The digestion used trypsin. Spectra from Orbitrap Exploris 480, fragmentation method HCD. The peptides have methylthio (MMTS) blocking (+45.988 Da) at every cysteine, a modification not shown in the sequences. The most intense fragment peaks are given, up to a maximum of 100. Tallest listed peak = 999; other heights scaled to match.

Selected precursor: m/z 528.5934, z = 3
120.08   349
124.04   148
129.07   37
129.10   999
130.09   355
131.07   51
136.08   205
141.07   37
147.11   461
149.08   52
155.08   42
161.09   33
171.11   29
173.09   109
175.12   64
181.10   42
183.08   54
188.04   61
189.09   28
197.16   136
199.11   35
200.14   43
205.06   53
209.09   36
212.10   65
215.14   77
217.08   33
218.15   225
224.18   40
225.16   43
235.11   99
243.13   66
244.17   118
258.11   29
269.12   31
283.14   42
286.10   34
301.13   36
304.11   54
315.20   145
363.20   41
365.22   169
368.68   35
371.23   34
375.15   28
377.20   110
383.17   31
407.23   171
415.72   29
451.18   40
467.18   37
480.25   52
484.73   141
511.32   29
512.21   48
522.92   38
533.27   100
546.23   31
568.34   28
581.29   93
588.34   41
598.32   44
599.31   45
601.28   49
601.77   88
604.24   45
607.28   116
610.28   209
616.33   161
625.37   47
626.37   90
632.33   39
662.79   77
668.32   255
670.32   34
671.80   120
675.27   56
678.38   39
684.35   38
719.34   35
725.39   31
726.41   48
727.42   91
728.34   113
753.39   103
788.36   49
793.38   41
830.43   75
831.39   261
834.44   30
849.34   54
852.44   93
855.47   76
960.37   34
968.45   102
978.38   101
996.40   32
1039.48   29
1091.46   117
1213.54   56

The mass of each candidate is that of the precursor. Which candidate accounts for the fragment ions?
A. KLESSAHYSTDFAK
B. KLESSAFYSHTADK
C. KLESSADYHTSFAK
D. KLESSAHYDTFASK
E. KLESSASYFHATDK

It's A: KLESSAHYSTDFAK. Matching b and y ions: 20 for A, 11 for B, 14 for C, 15 for D and 11 for E.

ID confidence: 0.99
Annotation:
120.08: imm. F
129.10: y1-H2O
130.09: y1-NH3
136.08: imm. Y
147.11: y1
161.09: int. ST-CO
189.09: int. ST
200.14: y2-H2O
215.14: int. LE-CO
217.08: int. ES
218.15: y2
224.18: b2-H2O
225.16: b2-NH3
243.13: int. LE
286.10: int. ESS-H2O
301.13: int. HY
304.11: int. ESS
365.22: y3
368.68: b7-NH3^2+
371.23: b3
375.15: int. ESSA
377.20: b7^2+
383.17: int. SSAH
451.18: int. STDF
467.18: int. YSTD
480.25: y4
484.73: y8^2+
522.92: precursor-NH3^3+
581.29: y5
588.34: a6
598.32: b6-H2O
599.31: b6-NH3
601.28: b11-H2O^2+
601.77: b11-NH3^2+
607.28: y11^2+
610.28: b11^2+
616.33: b6
662.79: y12-H2O^2+
668.32: y6
671.80: y12^2+
719.34: b13^2+
725.39: a7
728.34: y13^2+
753.39: b7
831.39: y7
968.45: y8
1039.48: y9
1213.54: y11
Looks chimeric with: EAGATGPNLPK (2+, m/z 527.78): y2 244.17, b3 258.11, y5 568.34, y6 625.37, y7 726.41